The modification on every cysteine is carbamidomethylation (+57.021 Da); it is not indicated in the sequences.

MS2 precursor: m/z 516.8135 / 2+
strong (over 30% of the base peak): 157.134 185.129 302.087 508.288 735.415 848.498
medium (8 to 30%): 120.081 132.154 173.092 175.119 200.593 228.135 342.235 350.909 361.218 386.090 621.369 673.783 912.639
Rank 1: ALLNLFSVR - 0.50; else ALINLFSVR - 0.50
The I/L forms fit the peaks equally well.
Precursor neutral mass: 1031.612 Da
Fragment matches (best match): {"735.42": "y6", "157.13": "a2", "848.50": "y7", "185.13": "b2", "508.29": "y4", "621.37": "y5", "228.14": "internal-LN", "361.22": "y3", "175.12": "y1", "120.08": "imm. F"}

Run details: Taxonomy: Arabidopsis thaliana. Sample conditions: strain: Columbia-0; genotype: wild type. The protease used was trypsin. The instrument was Q Exactive HF, and the fragmentation method was HCD.